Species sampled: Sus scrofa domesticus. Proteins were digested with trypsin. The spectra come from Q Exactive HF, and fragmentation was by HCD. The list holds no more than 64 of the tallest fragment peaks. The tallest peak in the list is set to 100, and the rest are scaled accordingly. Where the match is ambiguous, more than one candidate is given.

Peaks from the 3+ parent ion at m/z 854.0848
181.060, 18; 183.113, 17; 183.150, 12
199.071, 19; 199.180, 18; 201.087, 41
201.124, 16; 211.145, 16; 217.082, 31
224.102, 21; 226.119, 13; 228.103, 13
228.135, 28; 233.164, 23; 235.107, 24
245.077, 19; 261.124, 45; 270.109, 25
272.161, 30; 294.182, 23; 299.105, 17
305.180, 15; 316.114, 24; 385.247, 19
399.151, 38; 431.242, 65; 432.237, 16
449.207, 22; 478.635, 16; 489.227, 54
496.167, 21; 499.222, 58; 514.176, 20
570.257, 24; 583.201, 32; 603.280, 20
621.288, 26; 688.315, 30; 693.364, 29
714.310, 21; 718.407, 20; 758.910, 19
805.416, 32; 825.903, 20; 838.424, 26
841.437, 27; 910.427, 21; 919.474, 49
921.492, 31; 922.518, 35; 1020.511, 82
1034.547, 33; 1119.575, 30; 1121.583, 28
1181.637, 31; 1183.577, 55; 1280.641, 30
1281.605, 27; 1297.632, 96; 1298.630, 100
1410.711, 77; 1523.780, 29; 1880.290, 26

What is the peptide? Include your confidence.
ESAEDSFLSAIINYTNSSTVHFK [90%]

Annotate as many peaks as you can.
b(2)-H2O at 199.071; b(2) at 217.082; b(3)-H2O at 270.109; internal LSA at 272.161; y(2) at 294.182; internal AED at 316.114; internal LSAI at 385.247; b(4)-H2O at 399.151; y(3) at 431.242; b(5)-H2O at 514.176; y(7) at 805.416; y(15)²⁺ at 841.437; y(8) at 919.474; y(9) at 1020.511; y(10) at 1183.577; y(11) at 1297.632; y(11)+i at 1298.630; y(12) at 1410.711; y(13) at 1523.780

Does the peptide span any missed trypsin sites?
No missed sites.

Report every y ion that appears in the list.
y2, y3, y7, y8, y9, y10, y11, y12, y13 and y15.

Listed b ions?
b2.

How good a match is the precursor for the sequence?
Theoretical m/z 854.0782; mass error +7.7 ppm.